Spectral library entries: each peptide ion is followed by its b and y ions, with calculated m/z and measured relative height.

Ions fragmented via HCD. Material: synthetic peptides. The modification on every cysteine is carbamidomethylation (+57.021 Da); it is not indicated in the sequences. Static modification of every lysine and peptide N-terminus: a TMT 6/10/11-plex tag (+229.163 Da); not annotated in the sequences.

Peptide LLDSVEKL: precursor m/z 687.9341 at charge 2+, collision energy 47
1032.61/10 "y7"
919.53/8 "y6"
886.51/18 "b6"
804.50/28 "y5"
757.47/14 "b5"
717.47/6 "y4"
658.40/45 "b4"
618.40/19 "y3"
571.37/100 "b3"
489.36/38 "y2"
456.34/28 "b2"
343.25/83 "b1"
132.10/7 "y1"

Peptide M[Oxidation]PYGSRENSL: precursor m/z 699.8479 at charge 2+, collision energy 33
1180.56/13 "b8"
1022.49/100 "y9"
925.44/4 "y8"
781.38/4 "b5"
762.37/8 "y7"
694.34/4 "b4"
637.32/7 "b3"
634.30/11 "b9++"
618.32/4 "y5"
590.78/7 "b8++"
533.76/5 "b7++"
511.75/5 "y9++"
469.24/9 "b6++"
377.21/79 "b1"
333.18/2 "y3"
219.13/7 "y2"
132.10/2 "y1"

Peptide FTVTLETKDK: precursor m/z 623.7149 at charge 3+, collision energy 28
1292.78/8 "y7"
1191.73/5 "y6"
1078.65/8 "y5"
1021.58/4 "b7"
949.61/9 "y4"
920.53/26 "b6"
791.49/14 "b5"
747.43/100 "b9++"
746.95/60 "y9++"
696.43/27 "y8++"
689.92/11 "b8++"
678.40/19 "b4"
646.89/33 "y7++"
596.37/14 "y6++"
577.35/19 "b3"
539.83/15 "y5++"
491.30/17 "y2"
478.29/23 "b2"
475.31/55 "y4++"
424.78/5 "y3++"
377.24/32 "b1"
376.28/77 "y1"

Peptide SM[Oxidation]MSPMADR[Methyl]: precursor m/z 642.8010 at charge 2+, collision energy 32
1096.47/13 "b8"
981.44/2 "b7"
910.40/3 "b6"
821.36/6 "y7"
690.32/7 "y6"
682.31/11 "b4"
603.29/16 "y5"
595.28/5 "b3"
464.24/4 "b2"
375.20/1 "y3"
317.20/18 "b1"
304.16/2 "y2"
189.13/100 "y1"

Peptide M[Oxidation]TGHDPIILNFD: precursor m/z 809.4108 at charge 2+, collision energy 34
1223.67/1 "b9"
1110.58/5 "b8"
997.50/7 "b7"
884.41/2 "b6"
831.46/1 "y7"
787.36/35 "b5"
742.89/2 "b11++"
672.33/8 "b4"
669.36/9 "b10++"
621.32/2 "y5"
612.34/9 "b9++"
555.79/44 "b8++"
535.27/2 "b3"
508.24/2 "y4"
499.25/100 "b7++"
478.25/1 "b2"
442.71/66 "b6++"
377.21/3 "b1"
281.11/11 "y2"

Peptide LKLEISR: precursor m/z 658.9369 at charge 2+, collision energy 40
1055.72/18 "b5"
974.62/22 "y6"
942.64/57 "b4"
813.60/17 "b3"
700.51/30 "b2"
617.36/15 "y5"
571.88/25 "b6++"
528.37/30 "b5++"
504.28/10 "y4"
487.81/7 "y6++"
471.82/100 "b4++"
375.24/62 "y3"
343.25/26 "b1"
262.15/16 "y2"
175.12/98 "y1"

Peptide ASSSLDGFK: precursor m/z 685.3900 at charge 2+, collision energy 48
1069.57/2 "y8"
994.50/2 "b8"
982.54/1 "y7"
895.51/2 "y6"
847.44/8 "b7"
808.48/3 "y5"
790.41/33 "b6"
695.39/9 "y4"
675.39/7 "b5"
580.37/53 "y3"
562.30/43 "b4"
523.34/12 "y2"
475.27/38 "b3"
388.24/58 "b2"
376.28/64 "y1"
301.21/100 "b1"

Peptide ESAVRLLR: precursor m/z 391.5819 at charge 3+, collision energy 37
616.35/20 "b4"
517.28/100 "b3"
446.24/85 "b2"
443.27/13 "b6++"
407.77/40 "y7++"
401.29/51 "y3"
386.73/61 "b5++"
364.25/3 "y6++"
359.21/36 "b1"
328.73/5 "y5++"
288.20/29 "y2"
279.20/4 "y4++"
175.12/98 "y1"